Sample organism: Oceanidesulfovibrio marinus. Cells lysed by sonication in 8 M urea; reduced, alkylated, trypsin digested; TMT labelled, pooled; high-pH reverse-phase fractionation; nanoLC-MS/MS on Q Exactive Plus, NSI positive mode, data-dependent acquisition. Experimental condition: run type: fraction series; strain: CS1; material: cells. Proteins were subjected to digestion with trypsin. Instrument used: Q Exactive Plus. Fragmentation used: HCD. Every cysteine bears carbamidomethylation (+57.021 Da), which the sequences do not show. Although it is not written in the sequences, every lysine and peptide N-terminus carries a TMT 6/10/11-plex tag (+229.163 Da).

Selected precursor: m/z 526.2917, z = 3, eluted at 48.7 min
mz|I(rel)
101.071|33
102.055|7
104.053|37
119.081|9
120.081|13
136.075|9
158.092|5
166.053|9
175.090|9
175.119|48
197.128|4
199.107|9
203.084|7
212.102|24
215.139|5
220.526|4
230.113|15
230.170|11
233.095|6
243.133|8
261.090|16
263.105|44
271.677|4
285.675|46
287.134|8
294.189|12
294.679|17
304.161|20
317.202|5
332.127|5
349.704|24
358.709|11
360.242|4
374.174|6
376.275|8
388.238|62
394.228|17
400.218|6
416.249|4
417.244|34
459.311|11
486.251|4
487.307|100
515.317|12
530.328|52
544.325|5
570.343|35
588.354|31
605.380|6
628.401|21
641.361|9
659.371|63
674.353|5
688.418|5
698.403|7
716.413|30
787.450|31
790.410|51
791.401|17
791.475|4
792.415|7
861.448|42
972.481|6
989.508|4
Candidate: SAVTQAMELLER
ID confidence: 0.99
Modified residues: only the fixed ones
Monoisotopic mass: 1575.8493 Da
Share of listed intensity explained: 73%
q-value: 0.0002
Protein match: Amino acid ABC transporter ATP-binding protein (DQK91_12570, A0A6P1ZG54)
Location: 114-125
Organism: Oceanidesulfovibrio marinus
Precursor neutral mass: 1575.853 Da
Residues whose order the peaks leave open: none
Fragment annotation:
b3	487.31
y5	659.37
b2	388.24
y4	530.33
y6	790.41
y1	175.12
y7	861.45
imm. M	104.05
b4-H2O	570.34
y3	417.24
imm. Q	101.07
b6	787.45
b4	588.35
b5	716.41
int(TQ-H2O)	212.10
y2	304.16
int(ME)	261.09
int(TQ)	230.11
tag ion	230.17
a3	459.31
y5-H2O	641.36
int(AM-CO)	175.09
int(EL)	243.13
y2-NH3	287.13
imm. E	102.06
int(AM)	203.08
b5-H2O	698.40
y8-NH3	972.48
y3-NH3	400.22
int(MEL)	374.17
int(ME-CO)	233.10
int(AME)	332.13
y1-NH3	158.09
int(EL-CO)	215.14
a5	688.42
b1	317.20
a2	360.24
y8-H2O²⁺	486.25
y8	989.51